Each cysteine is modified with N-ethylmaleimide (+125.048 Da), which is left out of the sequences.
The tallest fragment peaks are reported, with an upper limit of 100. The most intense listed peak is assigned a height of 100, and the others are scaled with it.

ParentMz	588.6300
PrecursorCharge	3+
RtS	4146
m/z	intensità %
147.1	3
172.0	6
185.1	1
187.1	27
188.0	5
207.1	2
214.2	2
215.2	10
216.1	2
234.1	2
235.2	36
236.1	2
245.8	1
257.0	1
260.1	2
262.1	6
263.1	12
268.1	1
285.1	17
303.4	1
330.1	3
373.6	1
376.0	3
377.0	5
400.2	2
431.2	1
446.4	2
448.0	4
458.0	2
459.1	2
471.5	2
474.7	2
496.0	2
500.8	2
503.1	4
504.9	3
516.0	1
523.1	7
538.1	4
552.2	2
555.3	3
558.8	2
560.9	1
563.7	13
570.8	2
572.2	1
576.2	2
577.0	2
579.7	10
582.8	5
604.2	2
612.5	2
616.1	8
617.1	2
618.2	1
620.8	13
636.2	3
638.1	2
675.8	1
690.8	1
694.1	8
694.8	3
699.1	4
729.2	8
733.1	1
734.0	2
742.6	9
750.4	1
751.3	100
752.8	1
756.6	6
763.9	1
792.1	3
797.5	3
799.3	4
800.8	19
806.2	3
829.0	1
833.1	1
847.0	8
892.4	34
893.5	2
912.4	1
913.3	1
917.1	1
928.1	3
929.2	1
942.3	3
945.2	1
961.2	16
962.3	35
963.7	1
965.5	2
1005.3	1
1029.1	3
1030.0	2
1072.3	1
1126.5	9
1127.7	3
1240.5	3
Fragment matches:
147.1 y1 +K
523.1 y4 +GYR
262.1 y4++
636.2 y5 +L
799.3 y6 +Y
1126.5 y9 +PTE
563.7 y9++
1240.5 y10 +N
620.8 y10++
694.1 y11++ +F
751.3 y12++ +N
263.1 b2 +YV
377.0 b3 +N
638.1 b5 +FN
285.1 y2-H2O
235.2 a2
742.6 y12-H2O++ or y12-NH3++
582.8 p-H2O+++
1127.7 y9 13C
Call: YVNFNPTEYLGYRK
ID confidence: high, 99%
Close rivals: n/a
PTMs: none | Elemental formula: C83H118N20O23 | Theoretical neutral mass: 1762.8679 Da | Share of listed intensity explained: 45% | Observed mass: 1762.868 Da

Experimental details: Protein digestion was performed with trypsin. For these measurements the instrument was Orbitrap Fusion Lumos and fragmentation was done by HCD. Fragment masses are of low resolution, good to about 0.5 m/z.